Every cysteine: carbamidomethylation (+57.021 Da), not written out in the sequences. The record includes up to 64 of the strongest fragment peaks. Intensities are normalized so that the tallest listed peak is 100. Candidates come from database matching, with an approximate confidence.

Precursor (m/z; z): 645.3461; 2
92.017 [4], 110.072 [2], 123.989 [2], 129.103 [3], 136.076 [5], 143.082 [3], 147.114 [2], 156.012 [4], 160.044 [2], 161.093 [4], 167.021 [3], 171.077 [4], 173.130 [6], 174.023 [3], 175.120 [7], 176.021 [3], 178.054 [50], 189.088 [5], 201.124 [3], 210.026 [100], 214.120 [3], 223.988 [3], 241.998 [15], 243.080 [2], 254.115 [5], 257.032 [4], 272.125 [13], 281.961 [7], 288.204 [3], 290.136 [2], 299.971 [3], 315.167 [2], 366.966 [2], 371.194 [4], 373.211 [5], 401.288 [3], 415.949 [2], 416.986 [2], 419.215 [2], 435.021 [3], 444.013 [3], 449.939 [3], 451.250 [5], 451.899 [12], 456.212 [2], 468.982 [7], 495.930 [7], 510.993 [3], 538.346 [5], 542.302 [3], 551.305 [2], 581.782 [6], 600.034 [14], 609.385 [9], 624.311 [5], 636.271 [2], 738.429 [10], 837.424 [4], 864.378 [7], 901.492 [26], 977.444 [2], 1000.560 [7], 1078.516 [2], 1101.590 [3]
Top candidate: TSTVYEAHILR [99%]
Chemical formula: C57H92N16O18; Bond coverage: 9 of 10; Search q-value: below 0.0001; Observed mass: 1288.678 Da
Annotated peaks: 175.12 = y1; 288.20 = y2; 401.29 = y3; 538.35 = y4; 609.39 = y5; 738.43 = y6; 901.49 = y7; 451.25 = y7++; 1000.56 = y8; 551.31 = y9++; 189.09 = b2; 290.14 = b3; 542.30 = y9-H2O++; 171.08 = b2-H2O; 272.13 = b3-H2O; 371.19 = b4-H2O; 161.09 = a2; 110.07 = imm H; 136.08 = imm Y

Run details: Cleavage enzyme: trypsin. The measurements were made on Q Exactive.